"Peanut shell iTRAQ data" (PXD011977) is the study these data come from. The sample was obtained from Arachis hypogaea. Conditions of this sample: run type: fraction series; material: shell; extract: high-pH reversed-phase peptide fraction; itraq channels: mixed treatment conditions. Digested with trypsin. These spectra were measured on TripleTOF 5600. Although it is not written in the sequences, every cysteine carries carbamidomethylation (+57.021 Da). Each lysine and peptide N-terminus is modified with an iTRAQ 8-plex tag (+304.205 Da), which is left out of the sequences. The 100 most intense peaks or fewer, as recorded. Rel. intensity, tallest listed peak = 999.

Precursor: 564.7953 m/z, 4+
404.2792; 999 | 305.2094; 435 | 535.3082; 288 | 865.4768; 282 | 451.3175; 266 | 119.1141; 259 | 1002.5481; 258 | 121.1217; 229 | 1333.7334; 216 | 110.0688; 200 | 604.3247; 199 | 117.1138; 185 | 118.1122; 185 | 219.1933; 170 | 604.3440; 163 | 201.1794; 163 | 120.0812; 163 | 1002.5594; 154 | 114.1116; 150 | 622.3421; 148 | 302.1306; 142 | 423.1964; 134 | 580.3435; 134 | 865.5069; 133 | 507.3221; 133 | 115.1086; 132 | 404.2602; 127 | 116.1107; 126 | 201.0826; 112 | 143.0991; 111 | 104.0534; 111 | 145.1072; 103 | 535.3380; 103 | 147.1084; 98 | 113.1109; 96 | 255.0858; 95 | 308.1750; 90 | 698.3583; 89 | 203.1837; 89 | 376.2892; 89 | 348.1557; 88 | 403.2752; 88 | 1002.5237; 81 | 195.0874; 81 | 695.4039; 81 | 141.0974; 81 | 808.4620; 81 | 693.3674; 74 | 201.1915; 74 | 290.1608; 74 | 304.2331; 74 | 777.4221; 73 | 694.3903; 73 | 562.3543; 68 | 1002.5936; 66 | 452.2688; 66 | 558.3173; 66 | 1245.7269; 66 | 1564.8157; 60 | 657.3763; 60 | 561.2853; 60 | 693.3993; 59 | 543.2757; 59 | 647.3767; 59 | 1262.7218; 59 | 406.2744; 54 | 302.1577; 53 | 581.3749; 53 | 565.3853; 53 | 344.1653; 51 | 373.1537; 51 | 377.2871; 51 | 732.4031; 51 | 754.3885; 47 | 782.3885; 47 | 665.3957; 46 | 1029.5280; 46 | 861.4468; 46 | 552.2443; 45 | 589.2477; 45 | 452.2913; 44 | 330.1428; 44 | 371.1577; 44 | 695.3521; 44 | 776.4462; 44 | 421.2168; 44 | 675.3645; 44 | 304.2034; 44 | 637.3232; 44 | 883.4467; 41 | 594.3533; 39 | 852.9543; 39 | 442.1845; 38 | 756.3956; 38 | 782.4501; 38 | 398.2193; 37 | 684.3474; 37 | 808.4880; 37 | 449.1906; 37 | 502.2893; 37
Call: VMSATEAFIHGLDEK, probability 99%
Mods: only the fixed ones
Elemental formula: C86[13C]14H162N24[15N]2O30S
Theoretical neutral mass: 2255.2081 Da
Share of listed intensity explained: 52%
Protein: ATP citrate synthase (Ahy_A05g025243, A0A445D8E6)
Stretches of unproven order: T5-E6, L12-E14
What each peak is: 104.0534 [immonium M], 110.0688 [immonium H], 113.1109 [tag reporter], 114.1116 [tag reporter], 115.1086 [tag reporter], 116.1107 [tag reporter], 117.1138 [tag reporter], 118.1122 [tag reporter], 119.1141 [tag reporter], 121.1217 [tag reporter], 302.1306 [int ATE], 305.2094 [tag ion], 330.1428 [int EAF-H2O], 348.1557 [int EAF], 376.2892 [a1], 398.2193 [int FIH], 404.2792 [b1], 423.1964 [int HGLD], 451.3175 [y1], 507.3221 [a2], 558.3173 [y7++], 562.3543 [y2-H2O], 594.3533 [a3], 604.3440 [b3-H2O], 622.3421 [b3], 665.3957 [a4], 675.3645 [b4-H2O], 693.3993 [b4], 808.4620 [y4], 852.9543 [y13-NH3++], 861.4468 [y13++], 865.5069 [y5], 1002.5481 [y6], 1262.7218 [y8], 1333.7334 [y9]